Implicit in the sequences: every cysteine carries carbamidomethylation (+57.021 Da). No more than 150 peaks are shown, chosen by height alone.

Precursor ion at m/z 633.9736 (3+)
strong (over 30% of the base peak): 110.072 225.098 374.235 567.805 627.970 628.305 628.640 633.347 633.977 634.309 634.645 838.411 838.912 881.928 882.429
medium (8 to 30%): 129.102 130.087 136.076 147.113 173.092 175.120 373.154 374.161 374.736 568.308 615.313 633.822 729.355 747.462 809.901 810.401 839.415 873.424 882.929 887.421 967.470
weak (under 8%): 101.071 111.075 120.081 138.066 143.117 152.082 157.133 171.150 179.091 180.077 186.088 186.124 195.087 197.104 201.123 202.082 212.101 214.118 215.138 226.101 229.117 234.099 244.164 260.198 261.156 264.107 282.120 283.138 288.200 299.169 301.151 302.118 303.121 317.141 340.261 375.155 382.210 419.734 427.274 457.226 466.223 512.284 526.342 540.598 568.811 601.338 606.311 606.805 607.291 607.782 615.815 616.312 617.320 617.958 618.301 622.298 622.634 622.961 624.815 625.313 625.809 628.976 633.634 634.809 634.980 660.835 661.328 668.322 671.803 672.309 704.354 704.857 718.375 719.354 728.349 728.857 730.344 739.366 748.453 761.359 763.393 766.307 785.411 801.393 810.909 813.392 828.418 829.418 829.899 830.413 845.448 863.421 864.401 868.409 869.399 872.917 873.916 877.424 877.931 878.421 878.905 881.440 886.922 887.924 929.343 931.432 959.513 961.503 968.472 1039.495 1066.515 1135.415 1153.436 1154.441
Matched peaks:
175.120  y(1)
288.200  y(2)
747.462  y(6)
374.235  y(6) 2+
567.805  y(10) 2+
625.313  y(11) 2+
660.835  y(12) 2+
704.354  y(13) 2+
809.901  y(15) 2+
838.411  y(16) 2+
881.928  y(17) 2+
225.098  b(2)
282.120  b(3)
766.307  b(8)
427.274  y(3)-NH3
526.342  y(4)-NH3
959.513  y(8)-NH3
801.393  y(15)-NH3 2+
829.899  y(16)-NH3 2+
872.917  y(17)-H2O 2+
264.107  b(3)-H2O
317.141  b(7)-H2O 2+
197.104  a(2)
627.970  p-H2O 3+
633.977  p 3+
186.088  int(AN)
202.082  int(NS)
212.101  int(PN)
110.072  H immonium
120.081  F immonium
111.075  H immonium isotope
226.101  b(2) isotope
374.736  y(6) 2+ isotope
568.308  y(10) 2+ isotope
568.811  y(10) 2+ 2nd isotope
625.809  y(11) 2+ isotope
628.305  p-H2O 3+ isotope
628.640  p-H2O 3+ 2nd isotope
628.976  p-H2O 3+ 3rd isotope
634.309  p 3+ isotope
634.645  p 3+ 2nd isotope
634.980  p 3+ 3rd isotope
704.857  y(13) 2+ isotope
810.401  y(15) 2+ isotope
810.909  y(15) 2+ 2nd isotope
838.912  y(16) 2+ isotope
839.415  y(16) 2+ 2nd isotope
873.424  y(17)-H2O 2+ isotope
882.429  y(17) 2+ isotope
882.929  y(17) 2+ 2nd isotope
Assignment: HSGPNSADSANDGFVRLR
Confidence: 0.99
Modified residues: none; Calculated mass: 1898.8983 Da; Organism: Homo sapiens; Observed mass: 1898.899 Da; Stretches of unproven order: P4-N5, S9-D12, G13-R16

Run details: The sample was prepared from Homo sapiens. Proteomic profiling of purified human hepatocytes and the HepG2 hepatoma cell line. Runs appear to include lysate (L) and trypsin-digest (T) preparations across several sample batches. The sample: method: Q Exactive, LC-MS/MS. The protease here was trypsin. Peptides were fragmented with HCD.